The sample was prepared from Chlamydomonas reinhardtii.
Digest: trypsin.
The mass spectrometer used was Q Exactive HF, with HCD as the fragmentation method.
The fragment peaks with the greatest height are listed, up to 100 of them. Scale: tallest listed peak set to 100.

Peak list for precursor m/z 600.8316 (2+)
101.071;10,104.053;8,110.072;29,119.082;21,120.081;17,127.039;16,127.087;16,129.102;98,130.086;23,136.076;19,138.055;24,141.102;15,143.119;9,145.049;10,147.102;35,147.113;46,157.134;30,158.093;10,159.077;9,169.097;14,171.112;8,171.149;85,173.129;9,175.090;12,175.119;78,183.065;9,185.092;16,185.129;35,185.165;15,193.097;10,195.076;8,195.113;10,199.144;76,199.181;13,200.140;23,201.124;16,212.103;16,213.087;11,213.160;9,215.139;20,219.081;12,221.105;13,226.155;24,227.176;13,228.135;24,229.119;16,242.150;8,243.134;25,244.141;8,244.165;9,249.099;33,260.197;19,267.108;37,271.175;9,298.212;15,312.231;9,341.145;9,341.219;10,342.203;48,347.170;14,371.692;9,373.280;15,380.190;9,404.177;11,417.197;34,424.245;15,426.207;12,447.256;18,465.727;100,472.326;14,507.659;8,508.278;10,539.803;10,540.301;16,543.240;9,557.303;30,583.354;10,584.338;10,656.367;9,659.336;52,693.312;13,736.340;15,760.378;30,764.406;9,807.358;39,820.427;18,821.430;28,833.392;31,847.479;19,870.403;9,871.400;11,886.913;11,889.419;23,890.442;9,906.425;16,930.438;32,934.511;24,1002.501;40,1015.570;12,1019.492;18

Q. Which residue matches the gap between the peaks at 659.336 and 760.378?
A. The gap comes to 101.042. The residue that fits is threonine (T), residue mass 101.048.

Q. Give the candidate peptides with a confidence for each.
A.
* VVLETPDSAAAK (prob. 99%)

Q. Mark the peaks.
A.
m/z 147.11: y_1
m/z 447.26: y_5
m/z 659.34: y_7
m/z 760.38: y_8
m/z 889.42: y_9
m/z 1002.50: y_10
m/z 199.14: b_2
m/z 312.23: b_3
m/z 129.10: y_1-H2O
m/z 130.09: y_1-NH3
m/z 200.14: y_2-H2O
m/z 201.12: y_2-NH3
m/z 271.18: y_3-H2O
m/z 371.69: y_8-H2O 2+
m/z 871.40: y_9-H2O
m/z 171.15: a_2
m/z 342.20: internal VLE

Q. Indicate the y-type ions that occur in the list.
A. y1, y5, y7, y8, y9 and y10.

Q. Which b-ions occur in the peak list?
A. b2 and b3.

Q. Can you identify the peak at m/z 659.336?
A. Peak at m/z 659.336, assigned y_7: the last 7 residues (PDSAAAK), charge 1+.

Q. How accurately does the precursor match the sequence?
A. The calculated m/z equals 600.8272; accordingly, the error equals +7.4 ppm.